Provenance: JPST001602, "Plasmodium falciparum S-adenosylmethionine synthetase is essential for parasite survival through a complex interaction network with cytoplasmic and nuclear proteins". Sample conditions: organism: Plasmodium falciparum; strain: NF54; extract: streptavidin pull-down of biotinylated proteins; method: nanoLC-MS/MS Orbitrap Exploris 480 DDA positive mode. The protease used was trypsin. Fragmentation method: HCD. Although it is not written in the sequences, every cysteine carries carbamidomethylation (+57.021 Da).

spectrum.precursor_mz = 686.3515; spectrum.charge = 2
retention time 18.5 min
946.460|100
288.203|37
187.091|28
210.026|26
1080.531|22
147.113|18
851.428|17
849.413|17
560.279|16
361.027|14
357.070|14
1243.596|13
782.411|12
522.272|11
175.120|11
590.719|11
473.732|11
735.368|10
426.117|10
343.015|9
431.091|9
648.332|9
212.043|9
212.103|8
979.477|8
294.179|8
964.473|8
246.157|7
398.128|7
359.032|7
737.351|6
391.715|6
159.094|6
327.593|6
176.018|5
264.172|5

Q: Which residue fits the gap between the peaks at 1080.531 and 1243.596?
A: Gap 163.065: tyrosine (Y), residue mass 163.063.

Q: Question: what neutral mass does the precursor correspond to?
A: Result 1370.688 Da; calc: (m/z − 1.00728) × 2.

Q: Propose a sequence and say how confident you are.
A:
- KYTQSEINNFK: 0.99

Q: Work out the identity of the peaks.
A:
946.460	b8-H2O+
1080.531	y9+
147.113	y1+
851.428	y7+
1243.596	y10+
522.272	y4+
473.732	b8-H2O++
979.477	y8+
294.179	y2+
964.473	b8+
737.351	b6+
264.172	a2+

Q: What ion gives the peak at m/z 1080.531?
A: The m/z 1080.531 peak is y9+, meaning the last 9 residues (TQSEINNFK), charge 1+.

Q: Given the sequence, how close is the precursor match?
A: Calc. m/z 686.3488, error +3.9 ppm.